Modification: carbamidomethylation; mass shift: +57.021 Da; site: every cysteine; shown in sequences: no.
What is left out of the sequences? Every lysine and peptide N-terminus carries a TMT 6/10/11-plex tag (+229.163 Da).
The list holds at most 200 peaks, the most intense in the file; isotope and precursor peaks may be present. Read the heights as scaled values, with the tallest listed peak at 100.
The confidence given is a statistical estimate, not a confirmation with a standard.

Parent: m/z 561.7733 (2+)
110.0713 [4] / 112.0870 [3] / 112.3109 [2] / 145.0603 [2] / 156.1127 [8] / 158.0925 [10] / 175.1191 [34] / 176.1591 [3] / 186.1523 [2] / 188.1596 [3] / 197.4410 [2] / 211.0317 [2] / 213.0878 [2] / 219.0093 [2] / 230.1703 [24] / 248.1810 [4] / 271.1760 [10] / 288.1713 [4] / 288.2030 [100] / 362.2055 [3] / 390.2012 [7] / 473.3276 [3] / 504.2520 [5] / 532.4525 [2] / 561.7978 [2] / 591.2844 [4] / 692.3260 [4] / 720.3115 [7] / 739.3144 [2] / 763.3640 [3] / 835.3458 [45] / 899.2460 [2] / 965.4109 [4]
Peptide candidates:
  CNSEDIR, confident, 99%
Calculated mass: 1121.5338 Da; Error: -1.6 ppm; Cleavages seen: 3 of 6; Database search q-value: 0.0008; Protein: Filamin-A (FLNA, P21333); Location: 649-655
Matched peaks: 112.0870 Imm-R-NH3 | 158.0925 y1-NH3+ | 175.1191 y1+ | 230.1703 cleaved tag | 271.1760 y2-NH3+ | 288.2030 y2+ | 362.2055 a1+ | 390.2012 b1+ | 835.3458 b5+

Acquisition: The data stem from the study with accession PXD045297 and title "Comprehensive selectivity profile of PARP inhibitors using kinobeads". This one is from Homo sapiens. Sample conditions: material: lysate mix of HEK293, K-562, HepG2 cells and placenta; method: kinobeads pull-down, TMT labelled. Protease for the digest: trypsin.